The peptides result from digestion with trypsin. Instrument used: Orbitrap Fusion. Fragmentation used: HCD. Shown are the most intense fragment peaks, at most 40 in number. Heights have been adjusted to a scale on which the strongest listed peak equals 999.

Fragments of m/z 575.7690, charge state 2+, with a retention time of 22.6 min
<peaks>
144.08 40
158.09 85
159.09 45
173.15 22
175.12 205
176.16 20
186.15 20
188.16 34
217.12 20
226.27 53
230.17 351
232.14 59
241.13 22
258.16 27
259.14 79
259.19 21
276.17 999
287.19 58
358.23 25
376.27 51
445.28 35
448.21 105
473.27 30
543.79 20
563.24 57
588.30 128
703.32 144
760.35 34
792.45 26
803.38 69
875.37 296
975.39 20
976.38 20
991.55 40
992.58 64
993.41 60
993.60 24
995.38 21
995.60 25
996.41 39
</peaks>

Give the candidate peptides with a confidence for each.
1) [TMT6plex]-GWDDGDTR | very high

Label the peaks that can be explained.
175.12: y1, 276.17: y2, 448.21: y4, 563.24: y5, 287.19: b1, 473.27: b2, 588.30: b3, 703.32: b4, 875.37: b6, 158.09: y1-NH3, 258.16: y2-H2O, 259.14: y2-NH3, 259.19: a1, 445.28: a2, 159.09: W immonium, 230.17: whole tag

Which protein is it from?
Testis-expressed protein 264 (TEX264, Q9Y6I9), residues 251 to 258.